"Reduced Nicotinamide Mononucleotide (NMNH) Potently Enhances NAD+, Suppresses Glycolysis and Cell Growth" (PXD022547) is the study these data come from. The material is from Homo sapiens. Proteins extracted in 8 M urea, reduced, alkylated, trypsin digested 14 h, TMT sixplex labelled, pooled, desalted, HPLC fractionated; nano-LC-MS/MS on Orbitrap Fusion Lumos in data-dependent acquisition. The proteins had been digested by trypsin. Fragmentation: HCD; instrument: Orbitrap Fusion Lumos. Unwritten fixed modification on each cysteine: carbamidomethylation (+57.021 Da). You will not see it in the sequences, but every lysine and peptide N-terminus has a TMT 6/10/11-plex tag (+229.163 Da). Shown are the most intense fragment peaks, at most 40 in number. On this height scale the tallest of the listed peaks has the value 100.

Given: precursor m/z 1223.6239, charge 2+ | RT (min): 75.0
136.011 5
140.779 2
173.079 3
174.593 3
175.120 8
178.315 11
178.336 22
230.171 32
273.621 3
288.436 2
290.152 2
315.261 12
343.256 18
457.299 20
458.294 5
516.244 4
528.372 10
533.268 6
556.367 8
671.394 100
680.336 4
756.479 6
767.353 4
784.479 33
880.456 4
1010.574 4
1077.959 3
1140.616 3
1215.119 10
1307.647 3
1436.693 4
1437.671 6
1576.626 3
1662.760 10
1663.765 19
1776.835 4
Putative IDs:
- INVDIPEEANQNLSFGATER, very strong
Molecular formula: C102[13C]4H169N28[15N]O37; Theoretical neutral mass: 2445.2339 Da; Precursor error: -0.3 ppm; Matched intensity: 72%; Species: Homo sapiens; Measured neutral mass: 2445.233 Da; Order not shown by the fragments: P6-E7, A9-N12, L13-S14, G16-E19
Peak annotations: {"175.12": "y1", "533.27": "y5", "680.34": "y6", "880.46": "y8", "1307.65": "y12", "1436.69": "y13", "343.26": "b1", "457.30": "b2", "556.37": "b3", "671.39": "b4", "784.48": "b5", "1010.57": "b7", "516.24": "y5-17", "315.26": "a1", "528.37": "a3", "756.48": "a5", "1215.12": "p-17^2", "230.17": "cleaved tag"}